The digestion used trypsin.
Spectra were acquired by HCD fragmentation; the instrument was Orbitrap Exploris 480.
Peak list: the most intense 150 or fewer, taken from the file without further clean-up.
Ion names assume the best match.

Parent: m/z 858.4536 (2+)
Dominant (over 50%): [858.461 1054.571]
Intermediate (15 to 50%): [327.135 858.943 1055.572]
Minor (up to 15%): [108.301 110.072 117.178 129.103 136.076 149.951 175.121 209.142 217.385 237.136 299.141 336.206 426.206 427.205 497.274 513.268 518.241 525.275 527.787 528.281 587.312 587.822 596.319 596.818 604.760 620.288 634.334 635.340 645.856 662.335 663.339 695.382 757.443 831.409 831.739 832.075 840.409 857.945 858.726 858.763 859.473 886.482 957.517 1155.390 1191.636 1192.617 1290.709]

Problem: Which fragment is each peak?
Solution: y1+ 175.121; y7+ 757.443; y8+ 886.482; y9+ 957.517; y10+ 1054.571; y10++ 527.787; y11+ 1191.636; y11++ 596.319; y12+ 1290.709; y12++ 645.856; y13++ 695.382; b2+ 327.135; b3+ 426.206; b4+ 525.275; b5+ 662.335; y11-H2O++ 587.312; a2+ 299.141; VH-CO internal 209.142; VH internal 237.136; VVH internal 336.206; immonium H 110.072; immonium Y 136.076; y11++ isotope 596.818; b5+ isotope 663.339; y10+ isotope 1055.572

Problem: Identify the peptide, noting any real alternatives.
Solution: YYVVHPAEAQQALAR
Posterior probability: 99%
Alternatives: none

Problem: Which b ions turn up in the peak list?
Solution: b2, b3, b4 and b5.

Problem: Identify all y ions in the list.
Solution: y1, y7, y8, y9, y10, y11, y12 and y13.

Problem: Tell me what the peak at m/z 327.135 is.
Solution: You are looking at b2+ at m/z 327.135, which corresponds to the first 2 residues (YY), charge 1+.